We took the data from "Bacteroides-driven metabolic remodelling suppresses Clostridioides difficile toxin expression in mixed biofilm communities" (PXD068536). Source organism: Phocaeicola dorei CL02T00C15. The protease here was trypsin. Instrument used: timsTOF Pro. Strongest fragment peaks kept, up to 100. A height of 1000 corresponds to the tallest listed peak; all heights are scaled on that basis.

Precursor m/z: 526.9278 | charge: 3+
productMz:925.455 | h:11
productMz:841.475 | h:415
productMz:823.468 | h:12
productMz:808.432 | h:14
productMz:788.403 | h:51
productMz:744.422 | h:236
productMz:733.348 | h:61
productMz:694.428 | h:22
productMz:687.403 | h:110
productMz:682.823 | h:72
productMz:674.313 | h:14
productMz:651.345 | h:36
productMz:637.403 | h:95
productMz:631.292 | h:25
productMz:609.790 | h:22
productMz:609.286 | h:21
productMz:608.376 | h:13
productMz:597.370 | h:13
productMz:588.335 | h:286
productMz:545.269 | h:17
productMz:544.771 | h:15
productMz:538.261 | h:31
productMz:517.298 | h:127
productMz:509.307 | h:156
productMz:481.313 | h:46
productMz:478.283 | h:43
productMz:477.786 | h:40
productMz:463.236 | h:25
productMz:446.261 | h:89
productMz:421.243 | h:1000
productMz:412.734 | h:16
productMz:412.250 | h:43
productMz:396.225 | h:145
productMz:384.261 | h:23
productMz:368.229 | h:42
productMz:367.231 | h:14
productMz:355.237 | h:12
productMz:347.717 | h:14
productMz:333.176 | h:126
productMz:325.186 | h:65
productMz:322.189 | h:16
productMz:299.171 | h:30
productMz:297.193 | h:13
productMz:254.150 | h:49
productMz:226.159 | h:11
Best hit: LTFEYHHLSEFR (90%)
Chemical formula: C74H103N19O20
Mass error: -0.7 ppm
Matched intensity: 11%
Precursor neutral mass: 1577.762 Da
Order not shown by the fragments: S9-E10, F11-R12
Explained peaks:
m/z 322.189: y2
m/z 538.261: y4
m/z 651.345: y5
m/z 788.403: y6
m/z 925.455: y7
m/z 463.236: y7(2+)
m/z 544.771: y8(2+)
m/z 609.286: y9(2+)
m/z 682.823: y10(2+)
m/z 733.348: y11(2+)
m/z 674.313: y10-NH3(2+)
m/z 545.269: y8(2+) isotope
m/z 609.790: y9(2+) isotope
Probably co-isolated: VLPGVAAIKGE, 2+, precursor 527.32. Ions: y3 333.176, b4 367.231, y4 446.261, y5 517.298, y6 588.335, b7 608.376, y7 687.403, y8 744.422, y9 841.475